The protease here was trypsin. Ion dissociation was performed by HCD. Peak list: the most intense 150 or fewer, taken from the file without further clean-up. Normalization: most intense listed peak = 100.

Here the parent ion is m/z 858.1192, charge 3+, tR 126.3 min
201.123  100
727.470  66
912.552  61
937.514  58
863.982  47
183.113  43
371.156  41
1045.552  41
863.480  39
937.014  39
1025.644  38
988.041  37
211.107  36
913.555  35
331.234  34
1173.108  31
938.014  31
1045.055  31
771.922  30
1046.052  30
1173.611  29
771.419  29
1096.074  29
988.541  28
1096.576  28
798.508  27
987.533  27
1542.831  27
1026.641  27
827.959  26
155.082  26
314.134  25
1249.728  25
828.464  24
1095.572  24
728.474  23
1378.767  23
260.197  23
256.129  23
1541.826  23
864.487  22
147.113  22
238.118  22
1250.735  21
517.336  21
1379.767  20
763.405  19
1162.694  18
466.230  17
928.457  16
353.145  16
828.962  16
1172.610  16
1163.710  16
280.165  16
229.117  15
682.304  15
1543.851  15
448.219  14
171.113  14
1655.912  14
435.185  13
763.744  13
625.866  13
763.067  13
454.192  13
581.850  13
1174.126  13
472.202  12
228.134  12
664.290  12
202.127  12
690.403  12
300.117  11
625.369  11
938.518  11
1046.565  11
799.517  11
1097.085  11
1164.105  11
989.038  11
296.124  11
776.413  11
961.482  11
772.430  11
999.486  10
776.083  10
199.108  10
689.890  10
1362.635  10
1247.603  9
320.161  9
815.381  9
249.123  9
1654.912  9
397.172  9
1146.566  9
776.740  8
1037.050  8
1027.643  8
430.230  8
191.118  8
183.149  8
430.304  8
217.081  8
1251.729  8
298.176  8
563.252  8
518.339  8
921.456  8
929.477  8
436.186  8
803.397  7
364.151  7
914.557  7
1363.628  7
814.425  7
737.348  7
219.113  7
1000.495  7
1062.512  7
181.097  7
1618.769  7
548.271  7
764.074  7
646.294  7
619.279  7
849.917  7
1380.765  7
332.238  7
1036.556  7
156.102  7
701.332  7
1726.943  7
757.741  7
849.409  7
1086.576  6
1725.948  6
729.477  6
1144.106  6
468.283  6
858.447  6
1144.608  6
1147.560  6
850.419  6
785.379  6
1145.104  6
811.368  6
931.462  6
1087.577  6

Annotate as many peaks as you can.
147.113 -> y1 | 155.082 -> internal GP | 171.113 -> internal VA | 181.097 -> internal PT-18 | 191.118 -> internal FA-28 | 199.108 -> internal PT | 201.123 -> a2 | 202.127 -> a2 iso1 | 211.107 -> b2-18 | 217.081 -> internal TD | 219.113 -> internal FA | 228.134 -> internal LN | 229.117 -> b2 | 238.118 -> internal GPT-18 | 249.123 -> internal TF | 256.129 -> internal GPT | 260.197 -> y2 | 280.165 -> internal PIS-18 | 296.124 -> internal PTD-18 | 298.176 -> internal PIS | 314.134 -> internal PTD | 320.161 -> internal TFA | 331.234 -> y3 | 332.238 -> y3 iso1 | 364.151 -> internal DTF | 371.156 -> internal GPTD | 430.304 -> y4 | 435.185 -> internal DTFA | 436.186 -> internal DTFA iso1 | 466.230 -> b5-18 | 468.283 -> internal PISVA | 517.336 -> y5 | 518.339 -> y5 iso1 | 581.850 -> y11^2 | 625.369 -> y12^2 | 625.866 -> y12^2 iso1 | 682.304 -> b7-18 | 689.890 -> y13^2 | 727.470 -> y7 | 728.474 -> y7 iso1 | 729.477 -> y7 iso2 | 763.067 -> y21^3 | 763.405 -> y21^3 iso1 | 763.744 -> y21^3 iso2 | 764.074 -> y21^3 iso3 | 771.419 -> y14^2 | 771.922 -> y14^2 iso1 | 772.430 -> y14^2 iso2 | 798.508 -> y8 | 799.517 -> y8 iso1 | 827.959 -> y15^2 | 828.464 -> y15^2 iso1 | 828.962 -> y15^2 iso2 | 863.480 -> y16^2 | 863.982 -> y16^2 iso1 | 864.487 -> y16^2 iso2 | 912.552 -> y9 | 913.555 -> y9 iso1 | 914.557 -> y9 iso2 | 937.014 -> y17^2 | 937.514 -> y17^2 iso1 | 938.014 -> y17^2 iso2 | 938.518 -> y17^2 iso3 | 987.533 -> y18^2 | 988.041 -> y18^2 iso1 | 988.541 -> y18^2 iso2 | 989.038 -> y18^2 iso3 | 1025.644 -> y10 | 1026.641 -> y10 iso1 | 1027.643 -> y10 iso2 | 1045.055 -> y19^2 | 1045.552 -> y19^2 iso1 | 1046.052 -> y19^2 iso2 | 1086.576 -> y20-18^2 | 1095.572 -> y20^2 | 1096.074 -> y20^2 iso1 | 1096.576 -> y20^2 iso2 | 1097.085 -> y20^2 iso3 | 1144.106 -> y21^2 | 1144.608 -> y21^2 iso1 | 1145.104 -> y21^2 iso2 | 1162.694 -> y11 | 1164.105 -> y22-17^2 | 1172.610 -> y22^2 | 1173.108 -> y22^2 iso1 | 1173.611 -> y22^2 iso2 | 1249.728 -> y12 | 1250.735 -> y12 iso1 | 1251.729 -> y12 iso2 | 1378.767 -> y13 | 1379.767 -> y13 iso1 | 1380.765 -> y13 iso2 | 1541.826 -> y14 | 1542.831 -> y14 iso1 | 1654.912 -> y15 | 1655.912 -> y15 iso1 | 1725.948 -> y16 | 1726.943 -> y16 iso1

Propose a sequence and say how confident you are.
EVGPTDTFALYESHLNAPISVALK, confident